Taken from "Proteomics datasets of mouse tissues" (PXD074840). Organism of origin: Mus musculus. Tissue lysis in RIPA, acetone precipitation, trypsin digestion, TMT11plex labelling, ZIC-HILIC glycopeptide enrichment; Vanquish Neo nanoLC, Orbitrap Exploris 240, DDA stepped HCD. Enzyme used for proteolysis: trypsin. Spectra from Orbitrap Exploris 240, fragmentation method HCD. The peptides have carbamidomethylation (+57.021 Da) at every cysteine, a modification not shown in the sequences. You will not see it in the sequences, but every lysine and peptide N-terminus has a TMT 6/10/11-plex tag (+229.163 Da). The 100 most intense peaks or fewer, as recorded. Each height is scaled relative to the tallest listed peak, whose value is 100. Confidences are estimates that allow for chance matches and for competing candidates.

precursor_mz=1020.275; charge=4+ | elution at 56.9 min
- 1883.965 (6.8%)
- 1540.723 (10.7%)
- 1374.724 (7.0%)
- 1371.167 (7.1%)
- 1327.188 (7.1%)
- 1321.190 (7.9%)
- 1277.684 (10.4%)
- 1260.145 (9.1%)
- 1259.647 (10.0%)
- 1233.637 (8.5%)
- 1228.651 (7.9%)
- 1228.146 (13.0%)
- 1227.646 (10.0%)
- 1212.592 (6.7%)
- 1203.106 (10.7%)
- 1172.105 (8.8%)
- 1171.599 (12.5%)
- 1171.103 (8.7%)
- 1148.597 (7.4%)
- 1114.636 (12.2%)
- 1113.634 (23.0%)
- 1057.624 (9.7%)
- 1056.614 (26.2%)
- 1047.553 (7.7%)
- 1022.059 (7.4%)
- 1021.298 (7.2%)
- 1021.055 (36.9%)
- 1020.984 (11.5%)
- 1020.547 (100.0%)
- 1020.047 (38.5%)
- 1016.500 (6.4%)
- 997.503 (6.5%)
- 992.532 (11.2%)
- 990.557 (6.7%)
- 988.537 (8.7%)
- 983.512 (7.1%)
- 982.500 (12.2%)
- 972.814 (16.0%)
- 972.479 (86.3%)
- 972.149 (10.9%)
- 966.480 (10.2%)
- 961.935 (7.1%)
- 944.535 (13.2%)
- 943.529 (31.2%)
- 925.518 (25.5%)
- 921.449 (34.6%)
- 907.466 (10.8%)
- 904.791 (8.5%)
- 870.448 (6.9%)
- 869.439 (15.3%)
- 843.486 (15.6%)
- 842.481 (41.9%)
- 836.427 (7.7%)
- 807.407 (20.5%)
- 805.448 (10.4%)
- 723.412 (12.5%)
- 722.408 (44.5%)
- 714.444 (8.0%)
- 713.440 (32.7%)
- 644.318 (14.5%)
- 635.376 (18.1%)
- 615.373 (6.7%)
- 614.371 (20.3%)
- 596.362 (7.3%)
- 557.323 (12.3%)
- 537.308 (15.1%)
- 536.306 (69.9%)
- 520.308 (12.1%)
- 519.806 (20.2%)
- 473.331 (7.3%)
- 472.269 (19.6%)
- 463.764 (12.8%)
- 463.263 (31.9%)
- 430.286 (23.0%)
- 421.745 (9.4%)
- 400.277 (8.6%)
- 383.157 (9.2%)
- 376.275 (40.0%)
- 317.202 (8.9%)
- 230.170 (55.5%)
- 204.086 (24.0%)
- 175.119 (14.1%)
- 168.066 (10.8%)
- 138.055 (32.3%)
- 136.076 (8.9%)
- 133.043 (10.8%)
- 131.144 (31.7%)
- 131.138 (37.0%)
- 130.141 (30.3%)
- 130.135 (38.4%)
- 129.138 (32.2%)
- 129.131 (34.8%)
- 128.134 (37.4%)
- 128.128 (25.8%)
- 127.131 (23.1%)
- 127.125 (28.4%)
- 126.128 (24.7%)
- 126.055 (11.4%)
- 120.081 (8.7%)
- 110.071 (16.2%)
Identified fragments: y1 at 376.275; y2 at 536.306; y3 at 635.376; y4 at 722.408; y5 at 869.439; y6 at 997.503; y8 at 1212.592; y17^2+ at 1203.106; y18^2+ at 1259.647; b1 at 317.202; b2 at 430.286; b4 at 614.371; b5 at 713.440; b6 at 842.481; b7 at 943.529; b8 at 1056.614; b9 at 1113.634; b11 at 1374.724; y5-64 at 805.448; y8-64 at 1148.597; y17-64^2+ at 1171.103; y18-64^2+ at 1227.646; b4-18 at 596.362; b7-18 at 925.518; imm C(cam) at 133.043; intact tag at 230.170; reporter at 126.128; reporter at 127.125; reporter at 127.131; reporter at 128.128; reporter at 128.134; reporter at 129.131; reporter at 129.138; reporter at 130.135; reporter at 130.141; reporter at 131.138; reporter at 131.144; y2 isotope at 537.308; b4 isotope at 615.373; b5 isotope at 714.444; y4 isotope at 723.412; b6 isotope at 843.486; y5 isotope at 870.448; b7 isotope at 944.535; b8 isotope at 1057.624; b9 isotope at 1114.636; y17-64^2+ isotope at 1171.599; y17-64^2+ 2nd isotope at 1172.105; y18-64^2+ isotope at 1228.146; y18-64^2+ 2nd isotope at 1228.651; y18^2+ isotope at 1260.145
Top candidate: SLPSVETLGCTSVICSDKTGTLTTNQM[Oxidation]SVCK
Probability correct: 0.99
Runners-up: -
Formula: C161[13C]12H296N41[15N]3O59S4
Source protein: Sarcoplasmic/endoplasmic reticulum calcium ATPase 1 (Atp2a1, Q8R429)
Neutral mass: 4077.071 Da
Stretches of unproven order: P3-S4, C10-T11, S12-V13, C15-T23, T24-N25